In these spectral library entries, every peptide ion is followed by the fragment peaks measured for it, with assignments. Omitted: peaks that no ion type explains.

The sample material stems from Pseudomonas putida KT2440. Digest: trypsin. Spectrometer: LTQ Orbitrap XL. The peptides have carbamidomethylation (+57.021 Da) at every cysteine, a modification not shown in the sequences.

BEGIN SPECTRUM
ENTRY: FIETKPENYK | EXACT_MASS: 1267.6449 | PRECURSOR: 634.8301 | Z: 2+
ProductMz	Abundance	label
120.081	374	Imm-F
129.102	392	y1-H2O
136.075	55	Imm-Y
147.113	90	y1
233.164	1000	a2
261.159	325	b2
495.747	280	y8-H2O^2+
650.312	552	y5
778.408	27	y6
879.452	202	y7
1008.500	344	y8
END SPECTRUM
Conf.: confident

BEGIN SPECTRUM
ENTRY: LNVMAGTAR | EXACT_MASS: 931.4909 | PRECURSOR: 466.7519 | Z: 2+
ProductMz	Abundance	label
72.081	243	Imm-V
86.097	1000	Imm-L/I
175.118	128	y1
200.139	92	a2
211.107	123	b2-NH3
228.134	986	b2
327.203	174	b3
404.222	186	y4
475.261	690	y5
606.300	718	y6
705.370	476	y7
819.417	102	y8
END SPECTRUM
Conf.: confident

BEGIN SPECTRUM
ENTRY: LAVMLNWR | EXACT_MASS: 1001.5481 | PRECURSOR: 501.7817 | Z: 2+
ProductMz	Abundance	label
72.081	465	Imm-V
86.097	1000	Imm-L/I
157.133	232	a2
171.112	44	internal-AV
175.118	119	y1
185.128	341	b2
475.241	19	y3
588.324	217	y4
719.365	278	y5
818.434	186	y6
889.473	60	y7
END SPECTRUM
Conf.: confident

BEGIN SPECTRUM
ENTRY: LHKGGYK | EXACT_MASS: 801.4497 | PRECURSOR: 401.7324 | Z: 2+
ProductMz	Abundance	label
84.081	293	Imm-K-NH3
86.097	330	Imm-L/I
110.071	168	Imm-H
129.103	456	y1-H2O
130.087	54	y1-NH3
147.113	169	y1
223.155	105	a2
251.149	457	b2
345.191	1000	y6^2+
424.217	98	y4
552.314	349	y5
689.364	106	y6
END SPECTRUM
Conf.: confident